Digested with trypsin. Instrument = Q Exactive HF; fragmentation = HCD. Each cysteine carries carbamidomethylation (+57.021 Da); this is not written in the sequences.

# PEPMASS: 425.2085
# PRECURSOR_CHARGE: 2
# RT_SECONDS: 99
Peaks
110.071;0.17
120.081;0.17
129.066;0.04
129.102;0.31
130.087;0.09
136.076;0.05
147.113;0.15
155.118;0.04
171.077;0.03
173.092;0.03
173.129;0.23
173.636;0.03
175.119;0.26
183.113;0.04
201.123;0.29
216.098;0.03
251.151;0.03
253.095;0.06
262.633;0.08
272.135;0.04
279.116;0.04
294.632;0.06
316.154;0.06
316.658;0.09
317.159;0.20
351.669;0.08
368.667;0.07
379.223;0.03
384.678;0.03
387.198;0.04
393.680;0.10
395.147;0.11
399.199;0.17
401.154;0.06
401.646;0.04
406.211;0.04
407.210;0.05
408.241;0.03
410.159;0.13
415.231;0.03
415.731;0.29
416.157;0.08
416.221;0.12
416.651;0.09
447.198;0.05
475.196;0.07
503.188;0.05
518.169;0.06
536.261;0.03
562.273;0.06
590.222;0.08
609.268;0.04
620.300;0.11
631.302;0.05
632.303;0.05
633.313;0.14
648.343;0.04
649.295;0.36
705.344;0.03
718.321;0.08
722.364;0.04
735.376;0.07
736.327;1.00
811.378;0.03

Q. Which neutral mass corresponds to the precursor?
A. 848.402 Da = 2 × (m/z − 1.00728).

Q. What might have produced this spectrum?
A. ISSYHDK (confidence 98%)

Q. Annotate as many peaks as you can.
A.
imm. H 110.071
y1-H2O 129.102
y1-NH3 130.087
imm. Y 136.076
y1 147.113
a2 173.129
b2-H2O 183.113
b2 201.123
internal HD 253.095
y6²⁺ 368.667
y3 399.199
internal YHD 416.157
internal SSYH 475.196
internal SYHD 503.188
y5 649.295
y6-H2O 718.321
y6 736.327

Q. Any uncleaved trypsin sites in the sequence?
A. It has none.

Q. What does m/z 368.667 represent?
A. m/z 368.667, ion y6²⁺, the last 6 residues (SSYHDK), charge 2+.

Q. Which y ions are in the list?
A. y1, y3, y5 and y6.

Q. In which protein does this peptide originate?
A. ATP-dependent RNA helicase (F2P81_003548, A0A6A4TLA1), residues 51 to 57; the same sequence is also encoded elsewhere (other genes: 2).